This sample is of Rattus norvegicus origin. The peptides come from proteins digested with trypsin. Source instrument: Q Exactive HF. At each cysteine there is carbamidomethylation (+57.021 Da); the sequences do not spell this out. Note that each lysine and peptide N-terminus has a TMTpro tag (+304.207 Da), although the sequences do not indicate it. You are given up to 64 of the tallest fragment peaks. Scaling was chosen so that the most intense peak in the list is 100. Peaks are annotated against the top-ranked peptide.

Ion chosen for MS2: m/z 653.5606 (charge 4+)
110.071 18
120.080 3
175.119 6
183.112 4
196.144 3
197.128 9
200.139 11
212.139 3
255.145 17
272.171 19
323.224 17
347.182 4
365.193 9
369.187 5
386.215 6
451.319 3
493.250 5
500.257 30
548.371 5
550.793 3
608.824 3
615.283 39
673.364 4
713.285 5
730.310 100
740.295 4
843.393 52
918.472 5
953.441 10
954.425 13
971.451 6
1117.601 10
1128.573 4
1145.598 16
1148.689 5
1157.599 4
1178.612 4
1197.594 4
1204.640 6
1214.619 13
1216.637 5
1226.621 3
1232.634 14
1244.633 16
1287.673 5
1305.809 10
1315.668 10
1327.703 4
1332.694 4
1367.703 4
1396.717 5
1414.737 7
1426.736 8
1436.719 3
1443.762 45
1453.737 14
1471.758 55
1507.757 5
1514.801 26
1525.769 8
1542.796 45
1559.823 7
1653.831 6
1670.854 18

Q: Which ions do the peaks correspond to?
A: {"730.31": "y6", "1471.76": "b11-H3PO4", "843.39": "y7", "1542.80": "b12-H3PO4", "615.28": "y5", "500.26": "y4", "272.17": "y2", "110.07": "imm H", "1670.85": "b13-H3PO4", "255.15": "y2-NH3", "1145.60": "b7", "1232.63": "b8", "1214.62": "b8-H2O", "954.43": "y8-NH3", "1117.60": "a7", "953.44": "y8-H2O", "1414.74": "b10-H3PO4", "175.12": "y1", "971.45": "y8", "1204.64": "a8", "386.22": "y3", "369.19": "y3-NH3", "713.29": "y6-NH3", "1327.70": "b9-H2O", "1128.57": "b7-NH3", "673.36": "b9++", "120.08": "imm F"}

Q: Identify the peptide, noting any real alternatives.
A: NLHQSNFSLS(ph)GAQIDDNNPR
Assignment confidence: 95%